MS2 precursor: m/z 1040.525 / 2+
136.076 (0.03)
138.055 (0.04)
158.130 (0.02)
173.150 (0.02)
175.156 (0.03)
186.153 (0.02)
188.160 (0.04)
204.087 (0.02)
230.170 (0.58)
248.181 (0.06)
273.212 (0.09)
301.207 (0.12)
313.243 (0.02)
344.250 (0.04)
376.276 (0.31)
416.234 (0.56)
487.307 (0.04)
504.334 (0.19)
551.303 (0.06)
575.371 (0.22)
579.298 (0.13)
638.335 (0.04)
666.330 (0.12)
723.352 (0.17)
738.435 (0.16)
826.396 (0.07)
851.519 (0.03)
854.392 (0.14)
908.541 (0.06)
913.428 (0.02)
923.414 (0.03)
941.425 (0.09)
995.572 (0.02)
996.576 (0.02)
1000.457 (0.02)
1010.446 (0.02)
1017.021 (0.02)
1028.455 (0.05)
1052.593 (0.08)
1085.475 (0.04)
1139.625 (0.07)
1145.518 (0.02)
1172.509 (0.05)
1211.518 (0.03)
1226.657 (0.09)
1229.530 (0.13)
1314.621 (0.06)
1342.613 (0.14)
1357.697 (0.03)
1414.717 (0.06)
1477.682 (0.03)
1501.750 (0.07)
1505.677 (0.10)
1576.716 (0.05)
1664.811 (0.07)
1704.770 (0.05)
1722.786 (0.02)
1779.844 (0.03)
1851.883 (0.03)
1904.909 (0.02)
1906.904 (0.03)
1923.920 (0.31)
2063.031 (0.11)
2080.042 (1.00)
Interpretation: [+229.1629]-ADYSGMSSGSGLYAQK[+229.1629]
Chance of being right: 99%
Close rivals: n/a
PTMs: a TMT 6/10/11-plex tag on the N-terminus and a TMT 6/10/11-plex tag on K16
Formula: C84[13C]8H144N20[15N]2O30S
Calculated mass: 2079.0349 Da
Matched intensity: 87%
Bonds covered: 15 of 15
Source protein: Serpin B13 (SERPINB13, Q9UIV8)
Location: 314-329
Taxon: Homo sapiens
Precursor neutral mass: 2079.035 Da
Order not fixed by the main ion series: none
Peak labels:
376.28	y1 +K[+229.1629]
504.33	y2 +Q
575.37	y3 +A
738.44	y4 +Y
851.52	y5 +L
908.54	y6 +G
995.57	y7 +S
1052.59	y8 +G
1139.63	y9 +S
1226.66	y10 +S
1357.70	y11 +M
1414.72	y12 +G
1501.75	y13 +S
1664.81	y14 +Y
1779.84	y15 +D
301.21	b1 +[+229.1629]-A
416.23	b2 +D
579.30	b3 +Y
666.33	b4 +S
723.35	b5 +G
854.39	b6 +M
941.43	b7 +S
1028.46	b8 +S
1085.48	b9 +G
1172.51	b10 +S
1229.53	b11 +G
1342.61	b12 +L
1505.68	b13 +Y
1576.72	b14 +A
1704.77	b15 +Q
487.31	y2-NH3
923.41	b7-H2O
1010.45	b8-H2O
1211.52	b11-H2O
273.21	a1
551.30	a3
638.34	a4
826.40	a6
913.43	a7
1000.46	a8
1314.62	a12
1477.68	a13
2080.04	p
136.08	immonium Y
230.17	intact tag
996.58	y7 iso1

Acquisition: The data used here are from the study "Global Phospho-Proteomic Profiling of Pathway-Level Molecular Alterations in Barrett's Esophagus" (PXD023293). Material from Homo sapiens was analysed. The protein sample was treated with trypsin for digestion. Measurements were performed with Q Exactive HF-X as the instrument. Multiply charged fragments may be listed at their singly charged m/z, since the data were charge-deconvoluted.